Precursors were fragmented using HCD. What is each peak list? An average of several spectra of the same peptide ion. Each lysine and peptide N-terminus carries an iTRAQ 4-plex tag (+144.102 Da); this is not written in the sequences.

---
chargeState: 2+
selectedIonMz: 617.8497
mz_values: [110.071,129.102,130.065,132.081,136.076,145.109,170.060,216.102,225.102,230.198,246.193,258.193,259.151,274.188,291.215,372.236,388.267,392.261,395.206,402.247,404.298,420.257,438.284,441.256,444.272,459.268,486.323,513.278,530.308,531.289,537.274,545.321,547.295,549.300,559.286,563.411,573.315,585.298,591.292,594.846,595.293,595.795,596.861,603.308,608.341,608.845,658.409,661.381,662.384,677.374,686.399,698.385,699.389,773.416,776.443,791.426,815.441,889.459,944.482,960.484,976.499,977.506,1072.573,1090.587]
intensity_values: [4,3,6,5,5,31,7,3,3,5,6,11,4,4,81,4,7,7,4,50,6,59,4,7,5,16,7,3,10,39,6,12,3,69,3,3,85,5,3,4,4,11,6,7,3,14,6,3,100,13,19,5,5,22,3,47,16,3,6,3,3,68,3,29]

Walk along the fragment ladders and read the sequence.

The neutral mass calculated from the precursor m/z 617.8497 and charge 2+ is 1233.685 Da.

From a start of water plus a proton (19.018), the y ions read from the C-terminal end:
y1 291.215: +272.197 = K(+144.10)
y2 420.257: +129.042 = E
y3 549.300: +129.043 = E
y4 662.384: +113.084 = L/I
y5 791.426: +129.042 = E
y6 977.506: +186.080 = W
From the last y ion to the whole peptide (MH+): 257.19 = L/I with the terminal +144.10

b series read N-terminus first; origin at a proton (1.007):
b1 258.193: +257.186 = L/I with the terminal +144.10
b2 444.272: +186.079 = W
b3 573.315: +129.043 = E
b4 686.399: +113.084 = L/I
b5 815.441: +129.042 = E
b6 944.482: +129.041 = E
Spacing between the final b ion and MH+ minus water: 272.20 = K(+144.10)

LWEIEEK matches; calculated mass 1233.685 Da. The mass differences alone cannot distinguish L from I.

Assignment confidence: firm
Ions assigned: 145.109 intact tag | 230.198 a1 | 258.193 b1 | 274.188 y1-NH3 | 291.215 y1 | 402.247 y2-H2O | 420.257 y2 | 444.272 b2 | 531.289 y3-H2O | 545.321 a3 | 549.300 y3 | 573.315 b3 | 608.845 prec-H2O++ | 658.409 a4 | 662.384 y4 | 686.399 b4 | 773.416 y5-H2O | 791.426 y5 | 815.441 b5 | 944.482 b6 | 960.484 y6-NH3 | 977.506 y6